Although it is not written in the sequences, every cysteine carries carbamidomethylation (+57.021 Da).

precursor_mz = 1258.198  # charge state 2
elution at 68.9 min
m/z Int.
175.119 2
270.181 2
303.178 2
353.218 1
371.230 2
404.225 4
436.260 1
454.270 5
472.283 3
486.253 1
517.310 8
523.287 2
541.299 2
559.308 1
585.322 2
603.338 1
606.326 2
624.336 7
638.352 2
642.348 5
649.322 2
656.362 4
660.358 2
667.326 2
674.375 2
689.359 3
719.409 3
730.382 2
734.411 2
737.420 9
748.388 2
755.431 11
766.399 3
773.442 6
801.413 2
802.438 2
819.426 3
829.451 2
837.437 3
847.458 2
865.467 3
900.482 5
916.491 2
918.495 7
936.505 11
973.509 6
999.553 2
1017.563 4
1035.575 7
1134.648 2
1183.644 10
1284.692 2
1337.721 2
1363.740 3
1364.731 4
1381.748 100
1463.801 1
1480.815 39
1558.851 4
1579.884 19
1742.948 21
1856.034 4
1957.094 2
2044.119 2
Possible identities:
- AVVTTSTLYVVPTPIGNLGDITQR, almost certain, 99%
Mods: none | Molecular formula: C112H187N29O36 | Monoisotopic mass: 2514.3694 Da | Explained intensity: 80% | Cleavages seen: 19 of 23 | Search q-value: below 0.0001 | Observed mass: 2514.381 Da | Order not shown by the fragments: A1-V3, P14-I15, G19-D20
Marked peaks:
y1: 175.119
y2: 303.178
y3: 404.225
y4: 517.310
y6: 689.359
y7: 802.438
y8: 916.491
y9: 973.509
y11: 1183.644
y12: 1284.692
y13: 1381.748
y14: 1480.815
y15: 1579.884
y16: 1742.948
y17: 1856.034
y18: 1957.094
y19: 2044.119
b3: 270.181
b4: 371.230
b5: 472.283
b6: 559.308
b7: 660.358
b8: 773.442
b9: 936.505
b10: 1035.575
b11: 1134.648
y13-18: 1363.740
y13-17: 1364.731
y14-17: 1463.801
b4-18: 353.218
b5-18: 454.270
b6-18: 541.299
b7-18: 642.348
b8-18: 755.431
b9-18: 918.495
b10-18: 1017.563

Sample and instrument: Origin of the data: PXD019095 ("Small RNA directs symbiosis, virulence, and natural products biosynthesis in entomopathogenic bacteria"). Organism(s): Photorhabdus laumondii. Digest: trypsin. The instrument used was Q Exactive.